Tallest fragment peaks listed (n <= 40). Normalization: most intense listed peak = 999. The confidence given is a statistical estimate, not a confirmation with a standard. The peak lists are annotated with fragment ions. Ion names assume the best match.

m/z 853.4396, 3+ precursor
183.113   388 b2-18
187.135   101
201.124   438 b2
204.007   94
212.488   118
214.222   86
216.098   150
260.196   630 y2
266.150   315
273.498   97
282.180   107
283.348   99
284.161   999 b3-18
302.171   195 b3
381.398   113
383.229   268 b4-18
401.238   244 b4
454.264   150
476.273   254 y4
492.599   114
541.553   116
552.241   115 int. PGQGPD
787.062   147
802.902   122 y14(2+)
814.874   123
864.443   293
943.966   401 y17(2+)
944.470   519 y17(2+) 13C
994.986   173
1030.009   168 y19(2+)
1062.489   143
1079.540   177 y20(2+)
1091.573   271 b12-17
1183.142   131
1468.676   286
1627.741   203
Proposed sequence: VTTVVATPGQGPDRPQEVSYTDIK
Assignment confidence: probable
Modified residues: none | Mass error: -2.1 ppm | Explained intensity: 62% | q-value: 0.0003

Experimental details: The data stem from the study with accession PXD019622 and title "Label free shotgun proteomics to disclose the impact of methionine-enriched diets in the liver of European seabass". Biological source: Dicentrarchus labrax. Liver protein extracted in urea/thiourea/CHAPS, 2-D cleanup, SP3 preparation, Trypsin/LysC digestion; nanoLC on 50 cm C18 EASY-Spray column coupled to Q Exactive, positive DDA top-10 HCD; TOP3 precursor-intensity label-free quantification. The sample: material: liver; time: 85 days of feeding. Enzyme used for proteolysis: trypsin. Note that the instrument was Q Exactive.